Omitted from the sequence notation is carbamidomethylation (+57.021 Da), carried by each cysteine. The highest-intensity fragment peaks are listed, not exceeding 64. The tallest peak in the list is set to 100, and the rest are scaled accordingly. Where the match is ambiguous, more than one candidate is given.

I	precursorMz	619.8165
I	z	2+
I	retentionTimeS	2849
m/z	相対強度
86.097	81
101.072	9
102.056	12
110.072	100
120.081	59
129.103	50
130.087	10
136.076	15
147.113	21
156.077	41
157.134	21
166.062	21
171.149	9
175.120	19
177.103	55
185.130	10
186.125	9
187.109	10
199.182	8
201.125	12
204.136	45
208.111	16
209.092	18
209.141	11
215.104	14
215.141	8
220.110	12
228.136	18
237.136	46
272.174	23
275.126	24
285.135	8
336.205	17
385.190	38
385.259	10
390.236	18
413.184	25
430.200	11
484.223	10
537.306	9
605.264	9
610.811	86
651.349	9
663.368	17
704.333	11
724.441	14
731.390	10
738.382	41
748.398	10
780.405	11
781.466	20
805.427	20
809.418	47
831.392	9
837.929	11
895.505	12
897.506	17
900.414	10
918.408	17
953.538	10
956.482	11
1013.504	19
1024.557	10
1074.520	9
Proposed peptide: QPGFASNFSVGK
Assignment confidence: 99%
Other possibilities: n/a
Formula: C56H83N15O17
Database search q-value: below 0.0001
Taxon: Homo sapiens
Annotation: 147.113 (y(1) +K), 204.136 (y(2) +G), 390.236 (y(4) +SV), 537.306 (y(5) +F), 651.349 (y(6) +N), 738.382 (y(7) +S), 809.418 (y(8) +A), 956.482 (y(9) +F), 1013.504 (y(10) +G), 129.103 (y(1)-H2O), 130.087 (y(1)-NH3), 186.125 (y(2)-H2O), 187.109 (y(2)-NH3), 208.111 (b(2)-H2O), 209.092 (b(2)-NH3), 413.184 (b(4)-NH3), 484.223 (b(5)-NH3), 831.392 (b(8)-H2O), 918.408 (b(9)-H2O), 1074.520 (b(11)-H2O), 101.072 (a(1)), 610.811 (precursor-H2O++), 120.081 (Imm-F)

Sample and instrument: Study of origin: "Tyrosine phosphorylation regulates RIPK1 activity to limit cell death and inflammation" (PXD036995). The sample derives from Homo sapiens. Sample details: strain: HEK293T; material: cells; genotype: overexpression of Flag-tagged human RIPK1; treatment: anti-Flag pull-down of Flag-RIPK1; extract: anti-Flag immunoprecipitate, in-gel tryptic digest. Digestion of the proteins employed trypsin. Mass spectrometer Orbitrap Fusion, fragmentation HCD.